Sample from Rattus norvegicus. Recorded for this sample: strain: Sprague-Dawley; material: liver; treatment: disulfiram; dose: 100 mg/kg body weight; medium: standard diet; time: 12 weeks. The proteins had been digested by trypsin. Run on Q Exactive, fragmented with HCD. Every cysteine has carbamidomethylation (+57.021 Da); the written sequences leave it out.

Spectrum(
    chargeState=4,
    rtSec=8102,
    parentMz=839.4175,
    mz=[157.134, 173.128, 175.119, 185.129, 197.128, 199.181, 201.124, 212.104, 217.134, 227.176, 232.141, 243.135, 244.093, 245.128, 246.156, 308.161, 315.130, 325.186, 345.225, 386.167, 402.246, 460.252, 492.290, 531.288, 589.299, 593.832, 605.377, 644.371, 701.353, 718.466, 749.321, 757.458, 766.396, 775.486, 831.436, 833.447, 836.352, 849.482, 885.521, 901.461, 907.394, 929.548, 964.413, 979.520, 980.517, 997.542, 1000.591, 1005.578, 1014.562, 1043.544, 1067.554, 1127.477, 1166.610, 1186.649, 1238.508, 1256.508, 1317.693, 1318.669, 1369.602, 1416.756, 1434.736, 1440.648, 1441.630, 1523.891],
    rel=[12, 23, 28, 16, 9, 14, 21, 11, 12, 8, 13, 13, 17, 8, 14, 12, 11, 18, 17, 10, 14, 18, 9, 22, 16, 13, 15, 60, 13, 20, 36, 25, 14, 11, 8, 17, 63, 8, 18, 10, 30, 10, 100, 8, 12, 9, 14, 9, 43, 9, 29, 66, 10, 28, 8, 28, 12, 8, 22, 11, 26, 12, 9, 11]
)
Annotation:
175.119  y1
246.156  y2
345.225  y3
460.252  y4
589.299  y5
749.321  y6
836.352  y7
907.394  y8
964.413  y9
1127.477  y10
1256.508  y11
1369.602  y12
1440.648  y13
227.176  b2
492.290  b5
605.377  b6
718.466  b7
775.486  b8
929.548  b10
1000.591  b11
1186.649  b13
593.832  b13^2
1317.693  b14
1416.756  b15
901.461  b19^2
1238.508  y11-H2O
757.458  b8-H2O
199.181  a2
157.134  internal AL-CO
185.129  internal AL
212.104  internal GPG
243.135  internal LE
244.093  internal NE
315.130  internal NEA
325.186  internal LGPG
386.167  internal NEAA
Best candidate: ILGAHILGPGAGEMVNEAALALEYGASCEDVAR (prob. 99%)
Modifications: only the fixed ones | Chemical formula: C144H232N40O48S2 | Calculated mass: 3353.6384 Da | Error: +0.7 ppm | Share of listed intensity explained: 63% | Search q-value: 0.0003 | From protein: Dihydrolipoyl dehydrogenase, mitochondrial (Dld, Q6P6R2) | Species: Rattus norvegicus | Neutral mass: 3353.641 Da